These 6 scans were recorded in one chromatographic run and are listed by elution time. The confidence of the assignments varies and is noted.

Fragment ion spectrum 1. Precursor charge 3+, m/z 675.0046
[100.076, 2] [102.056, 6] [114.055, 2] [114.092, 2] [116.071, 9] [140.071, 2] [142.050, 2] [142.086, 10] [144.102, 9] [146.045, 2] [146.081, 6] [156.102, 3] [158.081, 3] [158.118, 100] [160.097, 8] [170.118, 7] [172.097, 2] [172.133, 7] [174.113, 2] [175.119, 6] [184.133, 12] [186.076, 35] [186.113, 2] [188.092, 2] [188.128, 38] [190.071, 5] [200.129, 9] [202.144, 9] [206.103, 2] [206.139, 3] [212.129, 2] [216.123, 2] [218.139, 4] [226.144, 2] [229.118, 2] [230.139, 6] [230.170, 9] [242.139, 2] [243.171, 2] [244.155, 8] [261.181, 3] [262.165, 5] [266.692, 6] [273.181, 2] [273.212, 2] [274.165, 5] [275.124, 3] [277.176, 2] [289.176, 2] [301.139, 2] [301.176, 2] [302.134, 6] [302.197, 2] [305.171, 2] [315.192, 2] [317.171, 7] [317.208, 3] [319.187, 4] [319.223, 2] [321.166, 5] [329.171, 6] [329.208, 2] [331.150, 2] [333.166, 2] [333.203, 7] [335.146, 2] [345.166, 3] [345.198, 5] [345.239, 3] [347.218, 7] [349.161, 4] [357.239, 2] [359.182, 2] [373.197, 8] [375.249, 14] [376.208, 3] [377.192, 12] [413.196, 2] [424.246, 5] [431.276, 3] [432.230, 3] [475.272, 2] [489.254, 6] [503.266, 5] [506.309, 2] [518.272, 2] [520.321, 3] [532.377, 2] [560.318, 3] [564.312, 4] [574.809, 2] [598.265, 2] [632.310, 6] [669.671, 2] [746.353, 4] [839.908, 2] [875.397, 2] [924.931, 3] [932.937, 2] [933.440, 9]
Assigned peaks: 175.119 [y1]; 532.377 [y2]; 266.692 [y2^2]; 424.246 [y5^2]; 574.809 [y8^2]; 839.908 [y13^2]; 345.198 [b1]; 432.230 [b2]; 503.266 [b3]; 632.310 [b4]; 746.353 [b5]; 875.397 [b6]; 475.272 [a3]; 102.056 [immonium E]; 230.170 [tag ion]
Ranking:
  [+229.1629]-DSAENETAEGEEK[+229.1629]R - fairly confident, 85%
  something unlisted - doubtful, 15%

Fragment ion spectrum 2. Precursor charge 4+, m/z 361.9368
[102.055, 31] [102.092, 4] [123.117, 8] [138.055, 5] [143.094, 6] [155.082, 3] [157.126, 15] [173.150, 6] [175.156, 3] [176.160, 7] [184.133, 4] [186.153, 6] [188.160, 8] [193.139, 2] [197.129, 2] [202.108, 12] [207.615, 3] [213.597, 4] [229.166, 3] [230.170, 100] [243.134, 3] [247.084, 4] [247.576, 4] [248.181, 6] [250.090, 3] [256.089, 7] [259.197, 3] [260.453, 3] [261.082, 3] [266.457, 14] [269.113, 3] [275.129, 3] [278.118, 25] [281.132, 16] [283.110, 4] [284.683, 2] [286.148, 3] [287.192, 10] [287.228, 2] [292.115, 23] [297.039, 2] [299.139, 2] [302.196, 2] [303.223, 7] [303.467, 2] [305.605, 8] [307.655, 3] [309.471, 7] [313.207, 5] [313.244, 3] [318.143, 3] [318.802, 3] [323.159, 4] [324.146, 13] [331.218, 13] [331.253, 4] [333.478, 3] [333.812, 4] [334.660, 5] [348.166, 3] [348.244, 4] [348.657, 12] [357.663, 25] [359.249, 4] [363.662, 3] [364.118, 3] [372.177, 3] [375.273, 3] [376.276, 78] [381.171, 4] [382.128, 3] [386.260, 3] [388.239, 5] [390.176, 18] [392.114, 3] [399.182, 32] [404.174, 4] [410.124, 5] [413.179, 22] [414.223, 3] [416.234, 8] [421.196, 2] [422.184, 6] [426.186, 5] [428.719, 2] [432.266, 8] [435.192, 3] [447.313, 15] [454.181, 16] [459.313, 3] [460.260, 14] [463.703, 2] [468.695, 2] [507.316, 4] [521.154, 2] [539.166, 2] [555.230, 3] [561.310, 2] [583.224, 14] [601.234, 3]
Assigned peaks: 376.276 [y1]; 447.313 [y2]; 307.655 [y3^2]; 372.177 [y4^2]; 428.719 [y5^2]; 331.218 [b1]; 460.260 [b2]; 359.249 [y1-NH3]; 299.139 [y3-NH3^2]; 363.662 [y4-NH3^2]; 303.223 [a1]; 432.266 [a2]; 561.310 [a3]; 102.055 [immonium E]; 230.170 [tag ion]
Ranking:
  [+229.1629]-TEELEEAK[+229.1629], carrying a calcium ion in place of two protons (+37.947 Da) at an undetermined site - fairly confident, 90%

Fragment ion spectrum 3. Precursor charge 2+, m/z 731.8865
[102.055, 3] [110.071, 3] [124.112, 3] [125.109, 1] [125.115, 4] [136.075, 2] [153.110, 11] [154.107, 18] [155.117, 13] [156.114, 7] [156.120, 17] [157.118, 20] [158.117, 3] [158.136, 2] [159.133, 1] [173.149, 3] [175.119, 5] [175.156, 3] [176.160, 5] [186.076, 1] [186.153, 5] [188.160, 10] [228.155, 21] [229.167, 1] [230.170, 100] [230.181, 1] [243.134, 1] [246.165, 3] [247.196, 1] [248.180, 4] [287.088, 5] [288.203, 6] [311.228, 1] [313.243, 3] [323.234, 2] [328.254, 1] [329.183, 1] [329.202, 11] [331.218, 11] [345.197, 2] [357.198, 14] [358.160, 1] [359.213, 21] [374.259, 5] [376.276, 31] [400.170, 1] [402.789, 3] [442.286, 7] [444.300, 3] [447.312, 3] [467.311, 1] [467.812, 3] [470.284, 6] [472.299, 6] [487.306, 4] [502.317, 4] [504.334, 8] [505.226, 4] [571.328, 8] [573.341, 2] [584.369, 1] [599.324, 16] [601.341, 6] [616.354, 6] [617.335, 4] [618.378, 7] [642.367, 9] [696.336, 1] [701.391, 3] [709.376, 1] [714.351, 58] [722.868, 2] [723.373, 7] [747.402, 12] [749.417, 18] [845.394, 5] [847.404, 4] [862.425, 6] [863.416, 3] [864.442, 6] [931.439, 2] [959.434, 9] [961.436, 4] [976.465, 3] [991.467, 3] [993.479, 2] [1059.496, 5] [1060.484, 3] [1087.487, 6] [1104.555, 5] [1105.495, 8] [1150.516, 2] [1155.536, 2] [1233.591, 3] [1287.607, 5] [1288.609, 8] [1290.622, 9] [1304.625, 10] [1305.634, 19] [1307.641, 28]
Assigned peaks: 376.276 [y1]; 504.334 [y2]; 618.378 [y3]; 862.425 [y5]; 991.467 [y6]; 1104.555 [y7]; 359.213 [b1]; 472.299 [b2]; 601.341 [b3]; 845.394 [b5]; 959.434 [b6]; 1087.487 [b7]; 487.306 [y2-NH3]; 747.402 [y4-H2O]; 331.218 [a1]; 444.300 [a2]; 573.341 [a3]; 931.439 [a6]; 1059.496 [a7]; 723.373 [p-NH3^2]; 102.055 [immonium E]; 230.170 [tag ion]
Ranking:
  [+229.1629]-ELED[-18.0106]M[+15.9949]NQK[+229.1629] - fairly confident, 85%
  something unlisted - doubtful, 15%

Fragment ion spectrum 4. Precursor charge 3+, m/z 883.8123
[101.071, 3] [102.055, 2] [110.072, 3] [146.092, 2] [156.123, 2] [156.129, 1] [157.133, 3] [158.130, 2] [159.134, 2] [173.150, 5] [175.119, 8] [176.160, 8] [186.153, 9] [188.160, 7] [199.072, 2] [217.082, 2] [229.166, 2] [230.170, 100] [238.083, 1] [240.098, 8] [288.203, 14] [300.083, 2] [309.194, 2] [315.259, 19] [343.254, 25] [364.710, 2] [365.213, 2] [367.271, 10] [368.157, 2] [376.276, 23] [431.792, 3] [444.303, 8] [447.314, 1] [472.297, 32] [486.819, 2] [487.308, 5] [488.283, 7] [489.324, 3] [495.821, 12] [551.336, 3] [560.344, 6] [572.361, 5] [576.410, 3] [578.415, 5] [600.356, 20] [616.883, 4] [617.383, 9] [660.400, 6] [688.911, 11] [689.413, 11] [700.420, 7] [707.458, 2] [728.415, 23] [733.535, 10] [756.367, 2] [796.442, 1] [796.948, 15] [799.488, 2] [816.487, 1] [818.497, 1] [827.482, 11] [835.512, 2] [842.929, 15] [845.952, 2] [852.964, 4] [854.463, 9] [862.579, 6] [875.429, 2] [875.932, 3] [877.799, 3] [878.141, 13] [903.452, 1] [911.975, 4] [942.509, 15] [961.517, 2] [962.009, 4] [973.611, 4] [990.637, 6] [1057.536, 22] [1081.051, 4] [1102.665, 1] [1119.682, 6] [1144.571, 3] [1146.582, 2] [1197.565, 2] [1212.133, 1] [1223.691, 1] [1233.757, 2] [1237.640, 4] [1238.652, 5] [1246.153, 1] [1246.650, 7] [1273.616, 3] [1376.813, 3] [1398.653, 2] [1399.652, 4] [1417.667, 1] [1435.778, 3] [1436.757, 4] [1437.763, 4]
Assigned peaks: 376.276 [y1]; 733.535 [y2]; 367.271 [y2^2]; 862.579 [y3]; 431.792 [y3^2]; 990.637 [y4]; 495.821 [y4^2]; 1119.682 [y5]; 560.344 [y5^2]; 616.883 [y6^2]; 660.400 [y7^2]; 1376.813 [y8]; 688.911 [y8^2]; 796.948 [y10^2]; 854.463 [y11^2]; 911.975 [y12^2]; 961.517 [y13^2]; 343.254 [b1]; 472.297 [b2]; 600.356 [b3]; 728.415 [b4]; 827.482 [b5]; 942.509 [b6]; 1057.536 [b7]; 1144.571 [b8]; 1273.616 [b9]; 1417.667 [b11]; 973.611 [y4-NH3]; 486.819 [y4-H2O^2]; 487.308 [y4-NH3^2]; 551.336 [y5-H2O^2]; 845.952 [y11-NH3^2]; 1081.051 [y15-NH3^2]; 1399.652 [b11-H2O]; 315.259 [a1]; 444.303 [a2]; 572.361 [a3]; 700.420 [a4]; 799.488 [a5]; 878.141 [p-NH3^3]; 199.072 [int. SE-H2O]; 217.082 [int. SE]; 101.071 [immonium Q]; 102.055 [immonium E]; 230.170 [tag ion]; 689.413 [y8^2 M+1]
Ranking:
  [+229.1629]-LEQQVDDSEGSLEQEK[+229.1629]K[+229.1629] - leaning, 75%
  something unlisted - doubtful, 25%

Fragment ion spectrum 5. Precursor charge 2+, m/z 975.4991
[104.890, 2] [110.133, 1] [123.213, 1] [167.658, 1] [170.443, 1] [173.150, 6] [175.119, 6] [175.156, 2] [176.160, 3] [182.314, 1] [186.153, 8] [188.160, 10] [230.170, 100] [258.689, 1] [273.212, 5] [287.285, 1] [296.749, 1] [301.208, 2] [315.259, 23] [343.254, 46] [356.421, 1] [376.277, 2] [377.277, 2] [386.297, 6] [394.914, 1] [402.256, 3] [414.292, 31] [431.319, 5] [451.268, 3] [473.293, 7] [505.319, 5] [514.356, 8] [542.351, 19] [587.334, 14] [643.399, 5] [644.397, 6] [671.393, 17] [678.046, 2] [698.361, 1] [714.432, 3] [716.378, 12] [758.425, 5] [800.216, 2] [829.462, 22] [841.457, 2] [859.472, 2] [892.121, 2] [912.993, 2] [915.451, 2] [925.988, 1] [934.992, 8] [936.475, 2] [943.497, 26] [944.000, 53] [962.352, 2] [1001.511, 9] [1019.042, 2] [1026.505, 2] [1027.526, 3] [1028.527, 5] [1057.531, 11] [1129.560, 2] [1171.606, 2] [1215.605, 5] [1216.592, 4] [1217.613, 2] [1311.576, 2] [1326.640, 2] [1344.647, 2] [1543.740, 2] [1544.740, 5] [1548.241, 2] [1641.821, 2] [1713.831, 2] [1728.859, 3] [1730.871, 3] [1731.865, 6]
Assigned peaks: 376.277 [y1]; 473.293 [y2]; 587.334 [y3]; 716.378 [y4]; 829.462 [y5]; 343.254 [b1]; 414.292 [b2]; 542.351 [b3]; 671.393 [b4]; 758.425 [b5]; 859.472 [b6]; 698.361 [y4-H2O]; 1027.526 [y7-CH4SO]; 1215.605 [y9-CH4SO]; 1344.647 [y10-CH4SO]; 1543.740 [y12-CH4SO]; 841.457 [b6-H2O]; 1057.531 [b8-CH4SO]; 315.259 [a1]; 386.297 [a2]; 514.356 [a3]; 643.399 [a4]; 943.497 [p-CH4SO^2]; 230.170 [tag ion]; 944.000 [p-CH4SO^2 M+1]
Ranking:
  [+229.1629]-LAQESTM[+15.9949]DIEND[-18.0106]K[+229.1629] - fairly confident, 90%

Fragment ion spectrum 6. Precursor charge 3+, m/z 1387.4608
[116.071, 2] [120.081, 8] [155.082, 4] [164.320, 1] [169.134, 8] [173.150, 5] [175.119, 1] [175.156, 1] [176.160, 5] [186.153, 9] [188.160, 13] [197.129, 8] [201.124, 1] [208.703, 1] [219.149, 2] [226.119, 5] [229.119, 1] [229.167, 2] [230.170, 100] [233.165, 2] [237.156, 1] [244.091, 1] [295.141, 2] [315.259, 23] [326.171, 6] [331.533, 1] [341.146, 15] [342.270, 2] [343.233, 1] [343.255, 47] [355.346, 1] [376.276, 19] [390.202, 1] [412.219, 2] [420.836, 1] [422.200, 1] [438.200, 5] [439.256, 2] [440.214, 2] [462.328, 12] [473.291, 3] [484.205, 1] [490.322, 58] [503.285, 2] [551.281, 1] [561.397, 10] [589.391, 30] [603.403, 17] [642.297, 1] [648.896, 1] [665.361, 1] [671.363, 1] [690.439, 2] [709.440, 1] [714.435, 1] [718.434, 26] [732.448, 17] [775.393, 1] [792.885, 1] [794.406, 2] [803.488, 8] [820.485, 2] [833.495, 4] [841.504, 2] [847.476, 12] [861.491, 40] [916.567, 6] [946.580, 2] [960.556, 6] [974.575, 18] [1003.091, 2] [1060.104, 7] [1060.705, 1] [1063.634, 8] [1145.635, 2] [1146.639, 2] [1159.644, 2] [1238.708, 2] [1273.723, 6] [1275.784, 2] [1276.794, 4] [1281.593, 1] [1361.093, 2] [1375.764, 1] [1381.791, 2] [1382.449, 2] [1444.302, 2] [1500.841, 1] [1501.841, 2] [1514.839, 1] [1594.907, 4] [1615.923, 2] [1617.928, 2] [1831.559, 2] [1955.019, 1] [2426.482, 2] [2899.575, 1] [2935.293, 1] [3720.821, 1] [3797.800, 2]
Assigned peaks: 376.276 [y1]; 603.403 [y3]; 732.448 [y4]; 803.488 [y5]; 916.567 [y6]; 1063.634 [y7]; 1275.784 [y9]; 1615.923 [y13]; 343.255 [b1]; 490.322 [b2]; 589.391 [b3]; 718.434 [b4]; 861.491 [b5]; 974.575 [b6]; 841.504 [b12^2]; 1060.104 [b16^2]; 473.291 [y2-NH3]; 714.435 [y4-H2O]; 1501.841 [y12-NH3]; 315.259 [a1]; 462.328 [a2]; 561.397 [a3]; 690.439 [a4]; 833.495 [a5]; 946.580 [a6]; 1381.791 [p-NH3^3]; 155.082 [int. PG]; 169.134 [int. PV-CO]; 197.129 [int. PV]; 201.124 [int. VE-CO]; 226.119 [int. PQ]; 229.119 [int. VE]; 244.091 [int. QD]; 326.171 [int. PVE]; 341.146 [int. PQD]; 438.200 [int. PPQD]; 439.256 [int. IPVE]; 440.214 [int. PGADV]; 551.281 [int. PPQDI]; 120.081 [immonium F]; 230.170 [tag ion]
Ranking:
  [+229.1629]-LFVEE[+14.0157]IPVEIIRPPQDILEAPGADVIFLAELNK[+229.1629] - leaning, 75%
  [+229.1629]-LFVEEIPVE[+14.0157]IIRPPQDILEAPGADVIFLAELNK[+229.1629] - doubtful, 10%
  something unlisted - doubtful, 15%

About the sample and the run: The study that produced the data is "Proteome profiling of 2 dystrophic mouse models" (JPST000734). Sampled organism(s): Mus musculus. Recorded for this sample: strain: C57BL/6 background; material: tibialis anterior muscle; health: mixed: healthy and Duchenne muscular dystrophy models; time: 80 weeks of age; multiplexed genotypes: wild type, mdx, mdx52 (3 mice each); fraction: IEF fraction 24. Enzymatic digestion was performed using trypsin. The instrument in this experiment was Q Exactive; ions were fragmented by HCD.